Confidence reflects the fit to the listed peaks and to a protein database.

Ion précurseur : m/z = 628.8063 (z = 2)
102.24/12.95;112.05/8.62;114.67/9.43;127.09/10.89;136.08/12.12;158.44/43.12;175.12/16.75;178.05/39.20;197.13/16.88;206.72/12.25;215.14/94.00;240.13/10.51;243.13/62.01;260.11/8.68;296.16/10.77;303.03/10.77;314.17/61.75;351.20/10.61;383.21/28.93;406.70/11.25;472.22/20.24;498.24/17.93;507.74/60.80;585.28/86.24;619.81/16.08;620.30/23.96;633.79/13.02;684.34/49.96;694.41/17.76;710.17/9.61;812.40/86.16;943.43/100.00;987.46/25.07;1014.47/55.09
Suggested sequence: ELAMQVSDHAR, 99%
Theoretical neutral mass: 1255.5979 Da
Precursor error: +0.1 ppm
Intensity explained: 76%
Bonds covered: 8 of 10
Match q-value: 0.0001
Protein: ATP-dependent RNA helicase SrmB (srmB, P21507)
Residues: 87-97
What each peak is: 175.12 [y1], 215.14 [a2], 243.13 [b2], 260.11 [MQ internal], 296.16 [b3-H2O], 314.17 [b3], 383.21 [y3], 406.70 [y7^2], 472.22 [y8^2], 498.24 [y4], 507.74 [y9^2], 585.28 [y5], 619.81 [prec-H2O^2], 620.30 [prec-NH3^2], 684.34 [y6], 812.40 [y7], 943.43 [y8], 1014.47 [y9]

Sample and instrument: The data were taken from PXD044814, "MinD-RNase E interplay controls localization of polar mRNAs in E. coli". The sample under study is from Escherichia coli. Digest: trypsin. Acquisition was done on Q Exactive Plus. Note that fragments of known charge are reported as if singly charged.